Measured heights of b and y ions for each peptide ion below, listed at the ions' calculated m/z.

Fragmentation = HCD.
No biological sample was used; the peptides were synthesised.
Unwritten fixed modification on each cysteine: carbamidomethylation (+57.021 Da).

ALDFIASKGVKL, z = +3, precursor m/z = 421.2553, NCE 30
132.102 10 y1
185.128 37 b2
260.197 29 y2
300.155 8 b3
316.211 3 y6 2+
351.729 10 y7 2+
359.265 2 y3
408.271 26 y8 2+
416.287 13 y4
447.224 8 b4
481.805 16 y9 2+
539.319 35 y10 2+
544.382 9 y5
595.861 6 y11 2+
631.414 29 y6
702.451 100 y7
815.535 39 y8
962.603 3 y9
1077.630 2 y10

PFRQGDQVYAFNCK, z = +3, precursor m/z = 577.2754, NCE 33
147.113 8 y1
201.118 2 b3 2+
245.128 4 b2
265.148 2 b4 2+
284.631 2 y4 2+
293.658 3 b5 2+
307.143 59 y2
351.172 66 b6 2+
415.201 97 b7 2+
421.186 49 y3
464.735 23 b8 2+
529.288 4 b4
546.267 5 b9 2+
568.255 71 y4
581.786 3 b10 2+
586.310 7 b5
639.292 96 y5
655.320 1 b11 2+
701.337 79 b6
712.341 1 b12 2+
743.349 5 y12 2+
802.355 100 y6
816.883 14 y13 2+
829.395 94 b7
928.464 33 b8
1029.482 1 y8
1091.527 3 b9
1162.564 3 b10

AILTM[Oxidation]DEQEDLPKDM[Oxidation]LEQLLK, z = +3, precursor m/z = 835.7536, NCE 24
185.128 100 b2
187.144 7 y3 2+
260.197 14 y2
298.213 36 b3
399.260 14 b4
615.842 50 y10 2+
672.384 14 y11 2+
729.897 14 y12 2+
794.419 14 y13 2+
858.448 14 y14 2+
922.969 21 y15 2+
980.483 57 y16 2+
1054.000 50 y17 2+
1104.524 93 y18 2+
1161.066 57 y19 2+
1230.676 14 y10

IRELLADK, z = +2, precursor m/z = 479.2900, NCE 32
147.113 58 y1
262.140 40 y2
270.192 6 b2
333.177 17 y3
399.235 8 b3
422.748 2 y7 2+
446.261 4 y4
512.319 25 b4
559.345 2 y5
625.403 45 b5
688.388 6 y6
696.440 52 b6
811.467 100 b7

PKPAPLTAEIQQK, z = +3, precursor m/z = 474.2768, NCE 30
147.113 11 y1
226.155 36 b2
246.152 33 b5 2+
258.661 4 y4 2+
275.171 24 y2
302.694 22 b6 2+
323.208 6 b3
353.218 15 b7 2+
358.701 7 y6 2+
388.737 10 b8 2+
394.245 17 b4
403.230 26 y3
409.224 5 y7 2+
453.258 8 b9 2+
491.298 5 b5
514.293 10 y9 2+
516.314 69 y4
598.338 2 y11 2+
604.382 21 b6
645.357 96 y5
662.385 5 y12 2+
705.429 11 b7
716.394 100 y6
776.466 6 b8
817.441 90 y7
905.509 9 b9
930.525 10 y8
1027.578 6 y9

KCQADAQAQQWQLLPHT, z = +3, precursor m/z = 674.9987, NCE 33
120.066 10 y1
129.066 6 y2 2+
257.124 39 y2
289.133 5 b2
302.131 3 b5 2+
337.650 11 b6 2+
354.177 100 y3
401.679 10 b7 2+
417.191 5 b3
437.198 12 b8 2+
447.745 1 y7 2+
467.261 23 y4
488.229 8 b4
501.227 2 b9 2+
565.256 6 b10 2+
580.345 12 y5
603.255 24 b5
658.296 6 b11 2+
674.293 15 b6
708.404 8 y6
722.325 2 b12 2+
778.867 3 b13 2+
802.351 23 b7
873.388 14 b8
894.483 12 y7
1001.447 8 b9
1022.542 4 y8
1129.505 6 b10

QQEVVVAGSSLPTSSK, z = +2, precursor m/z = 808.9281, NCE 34
147.113 3 y1
234.145 5 y2
257.124 12 b2
321.177 17 y3
386.167 15 b3
422.225 6 y4
485.235 6 b4
519.277 100 y5
584.304 3 b5
632.361 11 y6
719.393 5 y7
806.425 6 y8
863.447 21 y9
934.484 27 y10
1033.552 23 y11
1132.621 12 y12
1231.689 5 y13
1360.732 4 y14

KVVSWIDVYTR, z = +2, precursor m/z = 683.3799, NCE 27
175.119 7 y1
228.171 15 b2
327.239 19 b3
414.271 7 b4
439.230 4 y3
538.298 19 y4
600.350 7 b5
653.325 22 y5
713.434 4 b6
766.409 30 y6
828.461 7 b7
952.489 30 y7
1039.521 74 y8
1138.589 100 y9
1237.658 33 y10

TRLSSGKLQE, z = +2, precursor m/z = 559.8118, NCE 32
148.060 6 y1
258.156 8 b2
276.119 30 y2
365.714 8 b7 2+
389.203 9 y3
422.256 32 b8 2+
458.272 9 b4
486.285 33 b9 2+
545.304 11 b5
602.326 50 b6
730.421 100 b7
843.505 62 b8
861.468 8 y8

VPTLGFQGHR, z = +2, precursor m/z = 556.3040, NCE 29
175.119 7 y1
197.128 11 b2
298.176 9 b3
369.199 6 y3
407.720 6 y7 2+
411.260 2 b4
458.243 8 y8 2+
497.258 6 y4
506.770 100 y9 2+
615.350 1 b6
644.326 9 y5
701.348 49 y6
814.432 26 y7
915.480 37 y8
937.489 1 b9
1012.532 8 y9